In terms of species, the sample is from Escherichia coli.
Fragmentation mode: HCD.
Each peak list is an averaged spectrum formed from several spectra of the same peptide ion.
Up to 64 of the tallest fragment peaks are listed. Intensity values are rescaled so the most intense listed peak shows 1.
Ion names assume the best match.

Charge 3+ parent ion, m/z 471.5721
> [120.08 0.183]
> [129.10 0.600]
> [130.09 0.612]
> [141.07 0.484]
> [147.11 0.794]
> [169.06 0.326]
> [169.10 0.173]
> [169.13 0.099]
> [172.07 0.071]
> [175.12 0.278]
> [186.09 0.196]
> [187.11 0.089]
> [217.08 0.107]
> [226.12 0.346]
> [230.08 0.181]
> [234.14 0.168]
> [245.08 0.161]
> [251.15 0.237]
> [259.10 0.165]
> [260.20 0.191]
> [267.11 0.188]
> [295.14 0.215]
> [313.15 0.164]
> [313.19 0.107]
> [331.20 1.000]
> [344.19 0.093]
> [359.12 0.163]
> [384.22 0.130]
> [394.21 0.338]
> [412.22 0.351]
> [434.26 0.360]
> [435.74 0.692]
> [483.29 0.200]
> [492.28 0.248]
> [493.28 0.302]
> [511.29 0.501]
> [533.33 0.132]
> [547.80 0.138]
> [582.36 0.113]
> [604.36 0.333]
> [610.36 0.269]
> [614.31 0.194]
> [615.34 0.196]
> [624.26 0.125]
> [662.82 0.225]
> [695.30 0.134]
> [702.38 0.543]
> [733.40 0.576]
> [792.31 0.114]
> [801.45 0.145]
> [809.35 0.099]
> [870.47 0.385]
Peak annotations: y1-H2O 129.10, y1-NH3 130.09, y1 147.11, b2-NH3 169.06, int VS-H2O 169.10, b2 186.09, int VS 187.11, int DE-CO 217.08, int ND 230.08, int DE 245.08, int LH 251.15, y2 260.20, int HE 267.11, int NDE 359.12, y4 434.26, y8++ 435.74, y9++ 492.28, y5 533.33, y10-H2O++ 547.80, y6 604.36, y11++ 614.31, y12-NH3++ 662.82, y7 733.40, b7-NH3 792.31, b7 809.35, y8 870.47
Peptide matches:
1. ANDELHEAVSSIK, 99%
Modifications: none
Chemical formula: C59H97N17O23
Intensity explained: 53%
Bonds covered: 9 of 12
Order taken from the database: A1-N2, D3-E4